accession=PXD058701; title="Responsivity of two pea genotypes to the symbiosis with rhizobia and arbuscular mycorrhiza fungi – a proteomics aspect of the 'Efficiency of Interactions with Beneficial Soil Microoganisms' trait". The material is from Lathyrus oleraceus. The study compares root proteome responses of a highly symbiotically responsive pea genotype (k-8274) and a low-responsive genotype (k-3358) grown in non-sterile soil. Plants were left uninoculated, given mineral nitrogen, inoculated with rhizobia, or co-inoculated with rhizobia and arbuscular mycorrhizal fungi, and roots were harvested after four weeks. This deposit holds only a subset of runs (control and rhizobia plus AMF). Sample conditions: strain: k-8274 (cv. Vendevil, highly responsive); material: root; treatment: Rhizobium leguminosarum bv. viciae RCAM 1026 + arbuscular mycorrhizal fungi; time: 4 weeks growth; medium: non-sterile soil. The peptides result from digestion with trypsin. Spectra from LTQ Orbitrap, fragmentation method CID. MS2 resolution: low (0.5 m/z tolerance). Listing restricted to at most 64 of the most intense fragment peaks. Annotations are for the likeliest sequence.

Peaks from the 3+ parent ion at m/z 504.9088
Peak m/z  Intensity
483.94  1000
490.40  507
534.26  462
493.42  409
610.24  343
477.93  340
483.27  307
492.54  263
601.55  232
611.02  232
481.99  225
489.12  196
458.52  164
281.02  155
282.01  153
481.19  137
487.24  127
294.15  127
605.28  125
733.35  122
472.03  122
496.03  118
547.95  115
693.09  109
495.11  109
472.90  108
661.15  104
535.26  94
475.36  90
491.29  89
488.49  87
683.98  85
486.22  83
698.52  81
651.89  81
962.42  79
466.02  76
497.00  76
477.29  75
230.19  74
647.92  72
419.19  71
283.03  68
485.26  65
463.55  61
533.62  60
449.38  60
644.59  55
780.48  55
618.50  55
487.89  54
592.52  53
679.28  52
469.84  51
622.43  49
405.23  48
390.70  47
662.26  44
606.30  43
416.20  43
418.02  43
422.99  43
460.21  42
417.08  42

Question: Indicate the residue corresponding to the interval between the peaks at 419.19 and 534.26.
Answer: With a residue mass of 115.03, aspartate (D) matches the gap of 115.07.

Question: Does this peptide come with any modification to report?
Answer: Yes. On the peptide: oxidation on M11.

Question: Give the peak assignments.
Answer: 294.15 = y2, 679.28 = y5, 780.48 = y6, 390.70 = y6^2+, 490.40 = y8^2+, 547.95 = y9^2+, 419.19 = b3, 534.26 = b4, 733.35 = b6, 962.42 = b8, 610.24 = b10^2+, 683.98 = b11^2+, 405.23 = y3-H2O, 605.28 = b5 or y10^2+, 535.26 = b4 13C

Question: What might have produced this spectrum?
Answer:
1. RFDDAQTQKEM[Oxidation]K - near certain

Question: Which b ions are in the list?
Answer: b3, b4, b6, b8, b10 and b11.

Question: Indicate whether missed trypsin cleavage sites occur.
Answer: Uncut after R1 and K9; total 2.

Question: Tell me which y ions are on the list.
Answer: y2, y5, y6, y8 and y9.